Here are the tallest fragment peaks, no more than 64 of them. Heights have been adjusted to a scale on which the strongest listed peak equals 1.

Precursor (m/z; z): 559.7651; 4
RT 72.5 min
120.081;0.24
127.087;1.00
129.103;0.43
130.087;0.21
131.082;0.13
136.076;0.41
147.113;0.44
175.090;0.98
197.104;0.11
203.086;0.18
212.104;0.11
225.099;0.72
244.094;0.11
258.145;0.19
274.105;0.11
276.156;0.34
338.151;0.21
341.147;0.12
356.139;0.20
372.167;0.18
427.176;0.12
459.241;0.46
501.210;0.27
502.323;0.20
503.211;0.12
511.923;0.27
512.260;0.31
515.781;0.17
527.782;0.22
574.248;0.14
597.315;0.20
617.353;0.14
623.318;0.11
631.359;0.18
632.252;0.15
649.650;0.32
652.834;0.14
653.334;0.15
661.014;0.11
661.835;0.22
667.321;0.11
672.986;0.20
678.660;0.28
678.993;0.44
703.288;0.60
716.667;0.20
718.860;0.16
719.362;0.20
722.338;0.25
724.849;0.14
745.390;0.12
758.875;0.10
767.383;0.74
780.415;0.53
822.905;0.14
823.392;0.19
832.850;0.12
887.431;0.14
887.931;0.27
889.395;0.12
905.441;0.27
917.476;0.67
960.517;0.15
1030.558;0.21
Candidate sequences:
  AMSHFEPNEYIHYDLLEK | near certain, 99%
PTMs: none; Elemental formula: C102H146N24O31S; Explained intensity: 77%; Bonds covered: 16 of 17; Protein's organism: Homo sapiens; Neutral mass: 2235.031 Da; Stretches of unproven order: none
Peak identities:
F immonium	120.081
y1-H2O	129.103
y1-NH3	130.087
Y immonium	136.076
y1	147.113
a2	175.090
SH-CO internal	197.104
b2	203.086
PN internal	212.104
SH internal	225.099
NE internal	244.094
y2-H2O	258.145
y2	276.156
EPN internal	341.147
MSH internal	356.139
SHF internal	372.167
b4	427.176
y7++	459.241
SHFE internal	501.210
y4	502.323
MSHF internal	503.211
y12+++	511.923
y12+++ M+1	512.260
y8++	515.781
b5	574.248
y9++	597.315
y5	617.353
y15+++	649.650
y10-H2O++	652.834
y10-H2O++ M+1	653.334
y10++	661.835
y16+++	678.660
y16+++ M+1	678.993
b6	703.288
y11++	718.860
y11++ M+1	719.362
y17+++	722.338
y12-NH3++	758.875
y12++	767.383
y6	780.415
y13-H2O++	822.905
y13-NH3++	823.392
y14++	905.441
y7	917.476
y8	1030.558

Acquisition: Sample source (organism): Homo sapiens. Recorded for this sample: clinical group: histologically normal; time: fetal; material: liver; extract: basic reversed-phase peptide fractionation; method: basic reversed-phase fractionation, LTQ Orbitrap Elite; fraction: 10. Spectra were acquired by HCD fragmentation.